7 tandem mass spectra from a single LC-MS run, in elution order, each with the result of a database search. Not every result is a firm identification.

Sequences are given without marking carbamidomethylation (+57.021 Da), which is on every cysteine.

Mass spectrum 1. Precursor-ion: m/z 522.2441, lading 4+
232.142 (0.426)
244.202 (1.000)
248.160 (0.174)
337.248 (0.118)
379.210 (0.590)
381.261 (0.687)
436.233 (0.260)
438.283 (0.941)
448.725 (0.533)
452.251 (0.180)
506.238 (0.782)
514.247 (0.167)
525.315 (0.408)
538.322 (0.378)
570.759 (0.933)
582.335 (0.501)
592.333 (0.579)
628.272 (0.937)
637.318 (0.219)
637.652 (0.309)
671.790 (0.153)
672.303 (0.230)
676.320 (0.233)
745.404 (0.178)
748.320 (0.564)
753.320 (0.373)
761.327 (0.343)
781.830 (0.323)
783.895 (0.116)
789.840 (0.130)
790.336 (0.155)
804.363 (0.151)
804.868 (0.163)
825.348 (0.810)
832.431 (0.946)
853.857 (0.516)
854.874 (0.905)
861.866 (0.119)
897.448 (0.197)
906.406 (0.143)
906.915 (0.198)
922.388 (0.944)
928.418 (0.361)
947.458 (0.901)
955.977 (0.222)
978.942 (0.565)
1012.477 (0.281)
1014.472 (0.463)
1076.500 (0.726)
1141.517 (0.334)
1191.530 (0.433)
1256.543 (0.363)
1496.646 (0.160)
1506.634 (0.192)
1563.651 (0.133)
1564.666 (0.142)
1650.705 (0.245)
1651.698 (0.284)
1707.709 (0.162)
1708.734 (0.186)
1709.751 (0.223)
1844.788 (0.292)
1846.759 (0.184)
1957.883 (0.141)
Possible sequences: unassigned

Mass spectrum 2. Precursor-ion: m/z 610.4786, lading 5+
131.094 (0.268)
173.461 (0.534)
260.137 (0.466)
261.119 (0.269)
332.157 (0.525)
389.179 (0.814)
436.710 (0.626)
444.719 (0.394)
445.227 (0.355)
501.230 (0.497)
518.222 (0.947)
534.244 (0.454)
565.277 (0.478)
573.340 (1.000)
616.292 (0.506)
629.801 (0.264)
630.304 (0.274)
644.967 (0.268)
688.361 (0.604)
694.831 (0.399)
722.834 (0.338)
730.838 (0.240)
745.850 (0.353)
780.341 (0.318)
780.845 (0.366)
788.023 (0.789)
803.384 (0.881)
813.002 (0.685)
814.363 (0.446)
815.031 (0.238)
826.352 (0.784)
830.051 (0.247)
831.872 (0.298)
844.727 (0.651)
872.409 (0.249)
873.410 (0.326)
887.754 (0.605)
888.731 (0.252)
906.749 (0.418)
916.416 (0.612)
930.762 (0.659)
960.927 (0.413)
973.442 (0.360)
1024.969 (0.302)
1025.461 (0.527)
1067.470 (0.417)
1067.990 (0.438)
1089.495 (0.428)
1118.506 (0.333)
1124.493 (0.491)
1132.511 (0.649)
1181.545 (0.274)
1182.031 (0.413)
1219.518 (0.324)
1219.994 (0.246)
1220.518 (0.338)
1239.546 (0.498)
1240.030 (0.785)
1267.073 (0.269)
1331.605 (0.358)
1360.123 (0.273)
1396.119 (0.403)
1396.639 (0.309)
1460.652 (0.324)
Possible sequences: no reliable match

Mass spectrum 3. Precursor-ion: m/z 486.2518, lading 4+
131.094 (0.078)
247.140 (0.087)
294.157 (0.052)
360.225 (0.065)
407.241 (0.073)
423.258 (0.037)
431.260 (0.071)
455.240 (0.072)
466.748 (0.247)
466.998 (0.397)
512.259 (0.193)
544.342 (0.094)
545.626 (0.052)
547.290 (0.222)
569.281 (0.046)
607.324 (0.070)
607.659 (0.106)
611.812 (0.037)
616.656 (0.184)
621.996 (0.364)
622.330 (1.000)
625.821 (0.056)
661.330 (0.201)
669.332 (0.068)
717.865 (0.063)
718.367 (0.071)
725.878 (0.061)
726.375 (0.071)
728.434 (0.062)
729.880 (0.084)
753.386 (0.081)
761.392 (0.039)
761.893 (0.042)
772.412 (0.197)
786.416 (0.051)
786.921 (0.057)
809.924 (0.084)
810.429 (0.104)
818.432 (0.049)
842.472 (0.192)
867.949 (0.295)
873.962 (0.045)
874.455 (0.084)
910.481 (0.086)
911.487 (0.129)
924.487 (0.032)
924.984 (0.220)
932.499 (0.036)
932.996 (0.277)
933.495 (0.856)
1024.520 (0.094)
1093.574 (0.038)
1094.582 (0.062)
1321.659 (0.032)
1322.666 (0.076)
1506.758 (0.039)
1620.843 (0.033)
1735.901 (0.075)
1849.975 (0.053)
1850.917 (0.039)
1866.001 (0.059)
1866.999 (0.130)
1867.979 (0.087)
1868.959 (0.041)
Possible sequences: no reliable match

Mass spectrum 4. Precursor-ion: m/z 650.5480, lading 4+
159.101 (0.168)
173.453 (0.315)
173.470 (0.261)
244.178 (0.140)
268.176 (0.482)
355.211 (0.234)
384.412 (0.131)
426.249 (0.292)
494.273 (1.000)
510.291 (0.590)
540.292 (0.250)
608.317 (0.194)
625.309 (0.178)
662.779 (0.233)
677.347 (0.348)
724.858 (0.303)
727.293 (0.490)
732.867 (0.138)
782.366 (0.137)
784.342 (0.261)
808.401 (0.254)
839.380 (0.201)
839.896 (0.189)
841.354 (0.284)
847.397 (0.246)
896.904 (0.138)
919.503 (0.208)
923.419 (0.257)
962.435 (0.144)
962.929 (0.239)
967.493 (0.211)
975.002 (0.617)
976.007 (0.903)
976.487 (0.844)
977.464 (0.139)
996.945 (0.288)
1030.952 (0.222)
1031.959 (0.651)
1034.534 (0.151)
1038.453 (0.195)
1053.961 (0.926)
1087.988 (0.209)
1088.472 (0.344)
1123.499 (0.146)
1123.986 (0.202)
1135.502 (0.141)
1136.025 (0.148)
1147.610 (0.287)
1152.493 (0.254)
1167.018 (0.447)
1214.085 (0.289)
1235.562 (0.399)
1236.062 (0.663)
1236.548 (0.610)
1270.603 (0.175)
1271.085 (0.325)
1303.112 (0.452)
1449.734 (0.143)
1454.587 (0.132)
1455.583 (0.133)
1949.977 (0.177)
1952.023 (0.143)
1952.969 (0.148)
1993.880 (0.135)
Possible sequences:
#1 IHSANHMDDNDGELDTPINYSLK - 0.99
Matched peaks: 244.178 z2, 268.176 c2, 355.211 c3, 426.249 c4, 494.273 z4, 510.291 y4, 540.292 c5, 608.317 z5, 662.779 c12++, 677.347 c6, 724.858 z13++, 727.293 c13++, 808.401 c7, 839.380 z15++, 841.354 c15++, 896.904 z16++, 919.503 z8, 923.419 c8, 962.435 z17++, 962.929 z17++ M+1, 996.945 c18++, 1030.952 z18++, 1034.534 z9, 1038.453 c9, 1053.961 c19++, 1087.988 z19++, 1123.499 z20++, 1135.502 c20++, 1147.610 z10, 1152.493 c10, 1167.018 z21++, 1235.562 c22++, 1236.062 c22++ M+1

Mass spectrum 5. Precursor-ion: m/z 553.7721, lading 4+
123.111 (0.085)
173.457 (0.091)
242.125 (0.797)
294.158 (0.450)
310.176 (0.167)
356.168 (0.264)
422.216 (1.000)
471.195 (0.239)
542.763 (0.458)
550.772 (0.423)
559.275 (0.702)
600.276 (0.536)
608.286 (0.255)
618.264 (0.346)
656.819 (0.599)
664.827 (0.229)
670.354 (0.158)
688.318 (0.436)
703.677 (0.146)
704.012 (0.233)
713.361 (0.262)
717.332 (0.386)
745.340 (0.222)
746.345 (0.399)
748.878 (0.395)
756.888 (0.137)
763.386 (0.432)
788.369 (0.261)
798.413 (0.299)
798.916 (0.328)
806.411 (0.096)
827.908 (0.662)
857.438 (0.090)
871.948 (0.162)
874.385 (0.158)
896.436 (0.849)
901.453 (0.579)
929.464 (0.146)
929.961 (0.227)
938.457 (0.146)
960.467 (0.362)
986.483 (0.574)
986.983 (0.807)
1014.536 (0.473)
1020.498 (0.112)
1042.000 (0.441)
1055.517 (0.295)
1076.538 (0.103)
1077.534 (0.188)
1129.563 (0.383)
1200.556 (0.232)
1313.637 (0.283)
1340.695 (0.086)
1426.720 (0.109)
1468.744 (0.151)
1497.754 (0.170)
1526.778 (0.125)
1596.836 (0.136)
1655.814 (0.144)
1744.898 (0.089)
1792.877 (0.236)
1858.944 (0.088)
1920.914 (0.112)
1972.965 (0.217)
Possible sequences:
#1 SHNDFVAILDLPEGEHQYK - 0.99
Matched peaks: 242.125 c2, 294.158 z2, 310.176 y2, 356.168 c3, 422.216 z3, 471.195 c4, 542.763 z9++, 559.275 z4, 600.276 z10++, 618.264 c5, 656.819 z11++, 670.354 c12++, 688.318 z5, 703.677 z18+++, 704.012 z18+++ M+1, 713.361 z12++, 717.332 c6, 745.340 z6, 746.345 z6+H, 748.878 z13++, 763.386 c14++, 788.369 c7, 798.413 z14++, 798.916 z14++ M+1, 827.908 c15++, 871.948 z15++, 874.385 z7, 896.436 c16++, 901.453 c8, 929.464 z16++, 929.961 z16++ M+1, 960.467 c17++, 986.483 z17++, 986.983 z17++ M+1, 1014.536 c9, 1042.000 c18++, 1129.563 c10, 1200.556 z10+H, 1313.637 z11+H, 1426.720 z12+H, 1468.744 c13, 1497.754 z13+H, 1596.836 z14+H, 1972.965 z17+H

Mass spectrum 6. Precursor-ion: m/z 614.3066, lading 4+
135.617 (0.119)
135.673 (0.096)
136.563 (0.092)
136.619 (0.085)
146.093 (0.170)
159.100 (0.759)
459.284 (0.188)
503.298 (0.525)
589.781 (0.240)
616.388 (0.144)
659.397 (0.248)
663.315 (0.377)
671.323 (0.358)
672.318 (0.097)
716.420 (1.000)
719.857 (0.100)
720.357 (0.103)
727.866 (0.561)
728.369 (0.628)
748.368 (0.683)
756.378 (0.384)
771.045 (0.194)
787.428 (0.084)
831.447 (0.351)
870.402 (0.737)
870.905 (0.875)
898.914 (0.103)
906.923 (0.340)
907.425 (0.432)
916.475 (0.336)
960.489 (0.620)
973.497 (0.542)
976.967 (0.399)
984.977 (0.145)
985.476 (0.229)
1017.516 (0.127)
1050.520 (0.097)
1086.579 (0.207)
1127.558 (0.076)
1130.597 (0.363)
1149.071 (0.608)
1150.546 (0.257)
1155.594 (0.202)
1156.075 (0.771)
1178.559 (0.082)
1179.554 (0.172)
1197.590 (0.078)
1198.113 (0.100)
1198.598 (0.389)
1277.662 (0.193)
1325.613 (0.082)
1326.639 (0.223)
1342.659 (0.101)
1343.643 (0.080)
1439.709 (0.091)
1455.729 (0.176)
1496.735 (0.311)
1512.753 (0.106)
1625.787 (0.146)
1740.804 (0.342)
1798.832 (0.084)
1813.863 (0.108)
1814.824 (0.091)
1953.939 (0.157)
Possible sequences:
#1 QLPFRGDEGIFEESFIEERR - 0.99
Matched peaks: 146.093 c1, 159.100 z1, 503.298 c4, 589.781 z9++, 659.397 c5, 663.315 z10++, 716.420 c6, 719.857 z11++, 720.357 z11++ M+1, 748.368 z12++, 831.447 c7, 870.402 z14++, 870.905 z14++ M+1, 898.914 z15++, 960.489 c8, 976.967 z16++, 1017.516 c9, 1050.520 z8+H, 1130.597 c10, 1149.071 c19++, 1178.559 z9, 1277.662 c11, 1325.613 z10, 1326.639 z10+H, 1439.709 z11+H, 1496.735 z12+H, 1625.787 z13+H, 1740.804 z14+H, 1953.939 z16+H

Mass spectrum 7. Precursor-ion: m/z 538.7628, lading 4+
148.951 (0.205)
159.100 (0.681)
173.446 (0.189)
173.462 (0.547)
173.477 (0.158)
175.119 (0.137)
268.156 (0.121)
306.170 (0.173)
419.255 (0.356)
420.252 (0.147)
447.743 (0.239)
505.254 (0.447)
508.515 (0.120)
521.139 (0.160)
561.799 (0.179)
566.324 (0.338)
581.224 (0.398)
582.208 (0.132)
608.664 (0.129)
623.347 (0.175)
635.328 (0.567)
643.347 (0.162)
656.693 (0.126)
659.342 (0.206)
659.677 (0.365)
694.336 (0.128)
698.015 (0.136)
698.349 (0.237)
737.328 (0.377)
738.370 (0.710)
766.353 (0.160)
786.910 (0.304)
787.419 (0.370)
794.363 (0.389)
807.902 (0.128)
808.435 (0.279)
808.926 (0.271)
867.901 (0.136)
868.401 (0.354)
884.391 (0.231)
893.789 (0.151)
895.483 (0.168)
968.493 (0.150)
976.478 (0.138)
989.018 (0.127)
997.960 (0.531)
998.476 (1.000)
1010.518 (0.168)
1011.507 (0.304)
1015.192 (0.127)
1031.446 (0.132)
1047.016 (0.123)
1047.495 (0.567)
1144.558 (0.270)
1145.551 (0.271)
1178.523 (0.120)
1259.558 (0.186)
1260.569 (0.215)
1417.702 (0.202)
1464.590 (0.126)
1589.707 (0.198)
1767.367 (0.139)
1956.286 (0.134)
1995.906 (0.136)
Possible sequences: unidentified

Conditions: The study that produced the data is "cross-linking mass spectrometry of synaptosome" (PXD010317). The sample was sourced from Mus musculus. Cross-linking mass spectrometry with the MS-cleavable cross-linker DSSO was used to map protein-protein interactions and complex architecture in synaptosome and microsome fractions from mouse hippocampus and cerebellum. Each preparation was fractionated by strong cation exchange and the later, higher-charged fractions were analysed by LC-MS. Sample conditions: run type: fraction series; strain: C57BL/6; material: hippocampus; extract: synaptosome fraction; treatment: DSSO cross-linking; fraction: SCX fraction 19. Enzymatic digestion was performed using trypsin. Instrument: LTQ Orbitrap Elite; fragmentation: ETD.